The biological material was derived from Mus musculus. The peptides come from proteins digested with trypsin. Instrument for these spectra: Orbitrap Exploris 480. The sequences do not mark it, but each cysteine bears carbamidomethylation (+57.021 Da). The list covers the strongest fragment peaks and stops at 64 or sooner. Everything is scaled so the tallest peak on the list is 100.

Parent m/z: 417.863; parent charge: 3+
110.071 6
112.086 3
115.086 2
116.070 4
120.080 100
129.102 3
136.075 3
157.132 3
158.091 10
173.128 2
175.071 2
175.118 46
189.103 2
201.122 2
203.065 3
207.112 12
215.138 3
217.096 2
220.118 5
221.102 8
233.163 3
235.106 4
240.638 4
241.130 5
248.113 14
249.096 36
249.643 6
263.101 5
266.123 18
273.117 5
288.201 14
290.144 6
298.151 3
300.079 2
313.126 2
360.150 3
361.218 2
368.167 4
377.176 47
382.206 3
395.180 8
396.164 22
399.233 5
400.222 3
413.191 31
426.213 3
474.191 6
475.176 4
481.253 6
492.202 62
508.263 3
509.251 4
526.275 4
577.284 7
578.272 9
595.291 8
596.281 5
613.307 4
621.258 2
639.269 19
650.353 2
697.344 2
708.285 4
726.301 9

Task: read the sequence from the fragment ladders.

The precursor is at m/z 417.863, its charge is 3+, and its neutral mass is 1250.567 Da.

y ions in order from the C-terminus, measured from water plus a proton (19.018):
y1 175.118: +156.100 = R
y2 290.144: +115.026 = D
y3 377.176: +87.032 = S
y4 492.202: +115.026 = D
y5 639.269: +147.067 = F
y6 726.301: +87.032 = S
From the last y ion to the whole peptide (MH+): 525.27 = a stretch that the mass alone does not identify

In the b series, reading runs from the N-terminus and begins at a proton (1.007):
b2 266.123: +265.116 = a gap (could be H + Q, in either order)
b3 413.191: +147.068 = F
b4 526.275: +113.084 = L/I
b5 613.307: +87.032 = S

Partial sequence: [265.116 Da]FLSFDSDR. L is written for L/I.

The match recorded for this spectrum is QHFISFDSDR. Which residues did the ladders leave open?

QH weighs 265.117, for the gap of 265.116.
Peptide mass: 1250.568 Da (calculated).

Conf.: 0.99
Peak labels: {"immonium H": 110.071, "immonium R-NH3": 112.086, "immonium F": 120.080, "y1-NH3": 158.091, "int(IS-CO)": 173.128, "int(DS-CO)": 175.071, "y1": 175.118, "int(IS)": 201.122, "int(DS)": 203.065, "int(SF-CO)": 207.112, "int(SF-H2O)": 217.096, "int(SF)": 235.106, "b2-H2O": 248.113, "b2-NH3": 249.096, "int(FD)": 263.101, "b2": 266.123, "y2-NH3": 273.117, "y2": 290.144, "b5-H2O++": 298.151, "y3-NH3": 360.150, "y3": 377.176, "b3-H2O": 395.180, "b3-NH3": 396.164, "b3": 413.191, "y4-H2O": 474.191, "y4-NH3": 475.176, "y4": 492.202, "b4-H2O": 508.263, "b4-NH3": 509.251, "b4": 526.275, "b5-H2O": 595.291, "b5-NH3": 596.281, "b5": 613.307, "y5-H2O": 621.258, "y5": 639.269, "y6-H2O": 708.285, "y6": 726.301}